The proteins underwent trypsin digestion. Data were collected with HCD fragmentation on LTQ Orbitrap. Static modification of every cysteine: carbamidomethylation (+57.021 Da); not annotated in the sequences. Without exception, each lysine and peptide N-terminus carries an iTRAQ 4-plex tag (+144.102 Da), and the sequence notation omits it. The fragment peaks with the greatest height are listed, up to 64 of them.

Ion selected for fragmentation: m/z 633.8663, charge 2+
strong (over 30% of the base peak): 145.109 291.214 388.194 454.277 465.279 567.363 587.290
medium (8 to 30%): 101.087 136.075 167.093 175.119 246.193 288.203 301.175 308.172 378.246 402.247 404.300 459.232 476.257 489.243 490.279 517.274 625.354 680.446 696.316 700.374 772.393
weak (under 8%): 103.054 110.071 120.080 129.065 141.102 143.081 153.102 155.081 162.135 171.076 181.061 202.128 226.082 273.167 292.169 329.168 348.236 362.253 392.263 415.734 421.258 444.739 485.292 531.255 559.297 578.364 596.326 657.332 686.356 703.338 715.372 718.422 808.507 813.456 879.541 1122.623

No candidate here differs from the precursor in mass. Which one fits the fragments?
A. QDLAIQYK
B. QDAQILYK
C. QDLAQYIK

B - QDAQILYK. Matched b and y ions per candidate: 6 for A, 12 for B and 7 for C.

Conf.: firm
Peak labels: 136.075 = imm(Y); 145.109 = intact tag; 273.167 = b1+; 291.214 = y1+; 388.194 = b2+; 454.277 = y2+; 459.232 = b3+; 559.297 = a4+; 567.363 = y3+; 587.290 = b4+; 625.354 = p-NH3++; 680.446 = y4+; 700.374 = b5+; 808.507 = y5+; 813.456 = b6+; 879.541 = y6+